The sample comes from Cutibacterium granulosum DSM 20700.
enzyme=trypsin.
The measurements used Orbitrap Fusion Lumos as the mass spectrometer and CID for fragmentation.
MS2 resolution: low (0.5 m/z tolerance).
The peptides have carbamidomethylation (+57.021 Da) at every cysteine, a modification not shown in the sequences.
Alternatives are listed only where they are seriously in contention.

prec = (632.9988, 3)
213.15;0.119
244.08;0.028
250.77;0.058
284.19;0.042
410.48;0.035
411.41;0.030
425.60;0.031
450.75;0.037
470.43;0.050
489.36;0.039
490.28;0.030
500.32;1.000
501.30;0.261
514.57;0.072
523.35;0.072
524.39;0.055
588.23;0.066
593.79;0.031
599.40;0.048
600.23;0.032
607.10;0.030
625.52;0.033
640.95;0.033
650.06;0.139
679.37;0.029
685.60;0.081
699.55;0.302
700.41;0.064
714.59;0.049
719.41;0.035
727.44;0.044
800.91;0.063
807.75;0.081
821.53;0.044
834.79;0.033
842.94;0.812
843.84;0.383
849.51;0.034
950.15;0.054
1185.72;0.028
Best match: IVAWFMHAVDQVPLDR, secure
Mods: none
Matched intensity: 65%
Peak identities: [(213.15, "b2"), (250.77, "y4^2"), (284.19, "b3"), (500.32, "y4"), (501.30, "y4 M+1"), (650.06, "b11^2"), (699.55, "b12^2"), (714.59, "y12^2"), (727.44, "y6"), (807.75, "y13^2"), (842.94, "y14^2")]